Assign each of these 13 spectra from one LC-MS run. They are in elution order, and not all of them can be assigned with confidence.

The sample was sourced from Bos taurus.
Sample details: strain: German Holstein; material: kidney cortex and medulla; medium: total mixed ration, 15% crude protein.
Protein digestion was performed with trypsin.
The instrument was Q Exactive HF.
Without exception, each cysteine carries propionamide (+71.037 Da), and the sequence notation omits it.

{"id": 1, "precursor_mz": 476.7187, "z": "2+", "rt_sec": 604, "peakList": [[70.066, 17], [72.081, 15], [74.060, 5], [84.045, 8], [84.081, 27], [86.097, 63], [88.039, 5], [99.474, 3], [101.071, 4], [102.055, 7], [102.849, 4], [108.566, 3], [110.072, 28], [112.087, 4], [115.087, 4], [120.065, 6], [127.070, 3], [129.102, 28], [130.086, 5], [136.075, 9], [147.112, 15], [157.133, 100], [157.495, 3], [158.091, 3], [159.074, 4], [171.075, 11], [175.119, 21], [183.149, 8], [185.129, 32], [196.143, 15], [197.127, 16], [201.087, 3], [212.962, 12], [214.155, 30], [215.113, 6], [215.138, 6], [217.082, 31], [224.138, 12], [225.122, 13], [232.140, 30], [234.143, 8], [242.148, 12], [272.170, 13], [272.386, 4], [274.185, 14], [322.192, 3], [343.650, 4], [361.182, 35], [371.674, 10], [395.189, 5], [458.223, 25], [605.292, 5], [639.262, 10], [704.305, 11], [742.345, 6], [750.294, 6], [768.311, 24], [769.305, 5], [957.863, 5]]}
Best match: ALEEM[Oxidation]ESK
Posterior probability: 0.65
Runners-up: none
Fragment annotation: 157.133 (a2) | 86.097 (immonium L/I) | 185.129 (b2) | 129.102 (y1-H2O) | 84.081 (immonium K-NH3) | 768.311 (y6) | 147.112 (y1) | 704.305 (y6-CH4SO) | 639.262 (y5) | 84.045 (immonium E-H2O) | 234.143 (y2) | 102.055 (immonium E) | 750.294 (y6-H2O) | 130.086 (y1-NH3)

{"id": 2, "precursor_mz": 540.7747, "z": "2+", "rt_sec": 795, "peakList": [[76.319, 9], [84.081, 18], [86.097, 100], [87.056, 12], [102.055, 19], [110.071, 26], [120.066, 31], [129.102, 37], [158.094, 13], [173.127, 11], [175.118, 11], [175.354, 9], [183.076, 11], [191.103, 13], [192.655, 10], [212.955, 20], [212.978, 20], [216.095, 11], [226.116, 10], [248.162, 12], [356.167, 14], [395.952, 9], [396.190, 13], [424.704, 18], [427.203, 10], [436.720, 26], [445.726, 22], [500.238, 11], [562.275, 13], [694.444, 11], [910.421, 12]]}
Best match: unassigned

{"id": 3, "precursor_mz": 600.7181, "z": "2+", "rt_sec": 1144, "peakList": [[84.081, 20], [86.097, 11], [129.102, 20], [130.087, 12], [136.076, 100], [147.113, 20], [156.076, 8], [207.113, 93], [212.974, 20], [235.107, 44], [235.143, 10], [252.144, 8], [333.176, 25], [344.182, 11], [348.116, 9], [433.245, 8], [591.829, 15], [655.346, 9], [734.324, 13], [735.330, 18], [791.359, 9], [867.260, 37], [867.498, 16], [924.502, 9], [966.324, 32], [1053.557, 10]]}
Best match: no confident match

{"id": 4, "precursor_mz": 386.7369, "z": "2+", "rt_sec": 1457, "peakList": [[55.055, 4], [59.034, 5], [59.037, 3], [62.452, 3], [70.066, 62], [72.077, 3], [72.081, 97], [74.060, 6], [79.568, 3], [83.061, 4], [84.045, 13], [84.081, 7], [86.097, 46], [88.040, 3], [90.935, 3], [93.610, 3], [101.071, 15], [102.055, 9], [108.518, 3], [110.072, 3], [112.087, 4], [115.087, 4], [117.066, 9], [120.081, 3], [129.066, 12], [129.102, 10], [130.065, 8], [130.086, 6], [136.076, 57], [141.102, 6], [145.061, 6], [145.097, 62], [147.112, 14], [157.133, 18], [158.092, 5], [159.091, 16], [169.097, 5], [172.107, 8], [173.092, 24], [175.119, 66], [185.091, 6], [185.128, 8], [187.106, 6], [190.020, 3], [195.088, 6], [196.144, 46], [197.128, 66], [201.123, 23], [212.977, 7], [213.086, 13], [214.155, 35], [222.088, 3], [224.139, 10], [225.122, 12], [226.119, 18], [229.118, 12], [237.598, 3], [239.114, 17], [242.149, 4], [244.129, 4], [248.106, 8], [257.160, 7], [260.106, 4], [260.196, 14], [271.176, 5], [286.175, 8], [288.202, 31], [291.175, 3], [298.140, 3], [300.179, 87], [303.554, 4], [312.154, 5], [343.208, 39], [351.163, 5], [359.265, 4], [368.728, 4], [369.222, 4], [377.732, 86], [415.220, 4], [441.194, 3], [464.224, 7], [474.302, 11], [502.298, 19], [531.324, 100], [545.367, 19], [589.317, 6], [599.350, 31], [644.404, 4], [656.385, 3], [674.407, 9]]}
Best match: QIGSVIR
Posterior probability: 0.80
Runners-up: none
Fragment annotation: 531.324 (y5) | 72.081 (immonium V) | 377.732 (prec-H2O^2) | 175.119 (y1) | 86.097 (immonium L/I) | 214.155 (a2) | 288.202 (y2) | 226.119 (int GSV-H2O) | 101.071 (a1) | 84.045 (immonium Q-NH3) | 225.122 (b2-NH3) | 474.302 (y4) | 224.139 (b2-H2O) | 257.160 (y5-H2O^2) | 158.092 (y1-NH3) | 271.176 (a3) | 112.087 (immonium R-NH3) | 644.404 (y6) | 242.149 (b2) | 244.129 (int GSV)

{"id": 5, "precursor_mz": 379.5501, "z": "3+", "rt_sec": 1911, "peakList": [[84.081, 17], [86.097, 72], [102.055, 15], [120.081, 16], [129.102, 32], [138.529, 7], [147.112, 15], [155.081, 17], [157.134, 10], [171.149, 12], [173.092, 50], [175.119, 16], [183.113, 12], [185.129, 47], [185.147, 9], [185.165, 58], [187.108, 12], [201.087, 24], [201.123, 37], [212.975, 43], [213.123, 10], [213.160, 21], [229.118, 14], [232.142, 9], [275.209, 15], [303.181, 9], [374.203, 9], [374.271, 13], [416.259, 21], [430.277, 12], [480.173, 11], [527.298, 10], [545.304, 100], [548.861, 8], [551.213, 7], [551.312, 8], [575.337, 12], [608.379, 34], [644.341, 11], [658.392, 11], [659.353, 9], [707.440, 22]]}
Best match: no reliable match

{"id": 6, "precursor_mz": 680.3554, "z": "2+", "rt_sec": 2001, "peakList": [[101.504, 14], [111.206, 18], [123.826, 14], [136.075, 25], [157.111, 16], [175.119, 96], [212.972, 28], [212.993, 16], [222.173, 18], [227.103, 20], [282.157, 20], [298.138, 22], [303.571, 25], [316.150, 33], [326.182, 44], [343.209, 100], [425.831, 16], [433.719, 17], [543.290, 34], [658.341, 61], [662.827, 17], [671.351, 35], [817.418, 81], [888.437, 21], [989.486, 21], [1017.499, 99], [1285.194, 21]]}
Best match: [Acetyl]-TTAARPTFEPAR
Posterior probability: 0.85
Runners-up: none
Fragment annotation: 343.209 (y3) | 1017.499 (b9) | 175.119 (y1) | 817.418 (y7) | 326.182 (y3-NH3) | 671.351 (prec-H2O^2) | 543.290 (b5) | 316.150 (b3) | 298.138 (b3-H2O) | 227.103 (b2-H2O)

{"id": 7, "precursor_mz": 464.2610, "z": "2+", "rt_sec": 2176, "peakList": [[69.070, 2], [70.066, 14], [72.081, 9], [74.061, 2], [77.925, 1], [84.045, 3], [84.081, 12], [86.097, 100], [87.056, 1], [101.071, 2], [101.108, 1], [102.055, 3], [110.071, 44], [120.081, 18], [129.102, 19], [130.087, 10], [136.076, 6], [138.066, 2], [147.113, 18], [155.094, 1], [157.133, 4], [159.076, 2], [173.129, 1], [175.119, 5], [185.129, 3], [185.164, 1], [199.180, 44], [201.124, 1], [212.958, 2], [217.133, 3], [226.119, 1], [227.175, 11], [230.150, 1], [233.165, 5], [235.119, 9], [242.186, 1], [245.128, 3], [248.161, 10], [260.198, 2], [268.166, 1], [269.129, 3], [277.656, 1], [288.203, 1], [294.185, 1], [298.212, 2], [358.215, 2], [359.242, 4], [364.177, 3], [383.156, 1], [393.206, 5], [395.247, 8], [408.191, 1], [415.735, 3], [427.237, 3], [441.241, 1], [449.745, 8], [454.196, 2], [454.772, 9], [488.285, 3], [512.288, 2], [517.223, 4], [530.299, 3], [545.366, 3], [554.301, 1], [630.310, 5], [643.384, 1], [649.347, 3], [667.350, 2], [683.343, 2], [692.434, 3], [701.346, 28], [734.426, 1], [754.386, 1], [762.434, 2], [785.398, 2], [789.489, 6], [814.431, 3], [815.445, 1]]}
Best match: none found

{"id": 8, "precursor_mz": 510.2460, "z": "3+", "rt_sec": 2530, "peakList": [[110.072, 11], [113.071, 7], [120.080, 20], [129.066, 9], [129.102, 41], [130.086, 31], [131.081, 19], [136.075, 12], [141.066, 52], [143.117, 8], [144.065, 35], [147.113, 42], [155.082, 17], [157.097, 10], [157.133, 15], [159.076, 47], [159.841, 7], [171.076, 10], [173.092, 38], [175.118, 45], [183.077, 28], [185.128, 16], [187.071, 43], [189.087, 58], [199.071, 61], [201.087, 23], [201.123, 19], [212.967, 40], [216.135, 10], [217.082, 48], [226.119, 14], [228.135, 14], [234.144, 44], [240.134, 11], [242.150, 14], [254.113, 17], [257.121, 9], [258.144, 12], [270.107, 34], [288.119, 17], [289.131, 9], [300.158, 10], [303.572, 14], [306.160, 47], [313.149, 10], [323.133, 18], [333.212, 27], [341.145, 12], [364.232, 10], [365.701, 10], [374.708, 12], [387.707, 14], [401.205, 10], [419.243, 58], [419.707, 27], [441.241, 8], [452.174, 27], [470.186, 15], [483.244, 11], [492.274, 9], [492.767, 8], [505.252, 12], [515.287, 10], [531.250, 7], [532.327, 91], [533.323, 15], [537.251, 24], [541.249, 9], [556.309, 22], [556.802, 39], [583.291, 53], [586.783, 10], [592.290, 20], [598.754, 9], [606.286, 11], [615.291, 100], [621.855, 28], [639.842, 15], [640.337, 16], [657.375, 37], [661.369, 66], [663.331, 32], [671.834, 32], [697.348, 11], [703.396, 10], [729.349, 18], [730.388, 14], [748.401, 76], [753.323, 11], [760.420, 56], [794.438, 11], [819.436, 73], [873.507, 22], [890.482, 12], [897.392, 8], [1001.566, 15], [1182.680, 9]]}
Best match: no peptide assigned
Some peaks fit a peptide that may have been co-isolated: DTALQQLGAVEKEK [z=3] - 147.113 (y1) | 217.082 (b2) | 288.119 (b3) | 401.205 (b4) | 703.396 (y6) | 760.420 (y7) | 873.507 (y8) | 1001.566 (y9)

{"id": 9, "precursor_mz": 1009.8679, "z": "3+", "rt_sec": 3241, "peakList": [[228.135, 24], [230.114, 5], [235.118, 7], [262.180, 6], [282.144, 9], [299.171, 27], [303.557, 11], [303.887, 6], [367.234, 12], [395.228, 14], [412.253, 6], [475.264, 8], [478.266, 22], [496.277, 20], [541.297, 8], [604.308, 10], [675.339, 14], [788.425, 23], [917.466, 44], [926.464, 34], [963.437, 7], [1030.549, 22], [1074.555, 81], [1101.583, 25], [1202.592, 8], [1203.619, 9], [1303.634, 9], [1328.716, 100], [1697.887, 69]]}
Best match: no confident match

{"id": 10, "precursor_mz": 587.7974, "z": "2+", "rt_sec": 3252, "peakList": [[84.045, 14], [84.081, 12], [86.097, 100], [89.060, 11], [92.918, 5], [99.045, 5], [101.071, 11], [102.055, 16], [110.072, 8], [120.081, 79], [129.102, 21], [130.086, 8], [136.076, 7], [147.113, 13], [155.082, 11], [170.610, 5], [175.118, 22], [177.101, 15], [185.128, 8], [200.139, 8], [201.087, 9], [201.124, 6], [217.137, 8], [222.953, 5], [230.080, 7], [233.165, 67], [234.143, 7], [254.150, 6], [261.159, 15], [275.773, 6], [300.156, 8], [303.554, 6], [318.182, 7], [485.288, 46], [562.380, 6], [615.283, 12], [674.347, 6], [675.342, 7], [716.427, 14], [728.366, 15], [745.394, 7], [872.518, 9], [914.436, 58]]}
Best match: FLGELYNYR
Posterior probability: 0.75
Runners-up: none
Fragment annotation: 86.097 (immonium L/I) | 120.081 (immonium F) | 233.165 (a2) | 914.436 (y7) | 175.118 (y1) | 102.055 (immonium E) | 728.366 (y5) | 261.159 (b2) | 84.045 (immonium E-H2O) | 615.283 (y4) | 300.156 (int LGE) | 136.076 (immonium Y) | 318.182 (b3)

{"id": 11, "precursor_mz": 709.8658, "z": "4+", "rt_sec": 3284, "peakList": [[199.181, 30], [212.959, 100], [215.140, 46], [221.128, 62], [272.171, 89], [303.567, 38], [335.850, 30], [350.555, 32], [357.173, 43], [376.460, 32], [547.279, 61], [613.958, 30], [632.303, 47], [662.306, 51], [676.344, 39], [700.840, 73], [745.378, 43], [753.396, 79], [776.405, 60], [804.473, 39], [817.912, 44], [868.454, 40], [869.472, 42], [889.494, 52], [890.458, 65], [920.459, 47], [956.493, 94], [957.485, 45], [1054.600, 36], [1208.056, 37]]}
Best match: no reliable match

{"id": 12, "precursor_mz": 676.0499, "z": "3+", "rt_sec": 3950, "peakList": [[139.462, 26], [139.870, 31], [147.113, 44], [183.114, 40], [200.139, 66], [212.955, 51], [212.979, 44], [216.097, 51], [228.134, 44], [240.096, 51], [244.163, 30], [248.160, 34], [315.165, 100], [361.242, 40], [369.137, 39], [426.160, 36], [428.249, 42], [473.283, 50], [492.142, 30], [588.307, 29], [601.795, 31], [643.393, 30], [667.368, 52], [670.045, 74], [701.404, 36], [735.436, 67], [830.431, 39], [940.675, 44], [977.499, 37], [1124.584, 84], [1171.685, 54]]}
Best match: no peptide assigned

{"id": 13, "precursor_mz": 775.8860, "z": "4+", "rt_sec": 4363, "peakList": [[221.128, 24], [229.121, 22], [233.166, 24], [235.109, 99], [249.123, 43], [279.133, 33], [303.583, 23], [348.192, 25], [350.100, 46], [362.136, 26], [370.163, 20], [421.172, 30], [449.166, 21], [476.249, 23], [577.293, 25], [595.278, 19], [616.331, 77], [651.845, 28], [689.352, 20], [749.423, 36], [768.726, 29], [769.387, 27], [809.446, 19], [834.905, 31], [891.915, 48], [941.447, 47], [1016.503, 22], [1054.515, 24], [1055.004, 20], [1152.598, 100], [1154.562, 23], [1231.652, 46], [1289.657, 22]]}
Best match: unassigned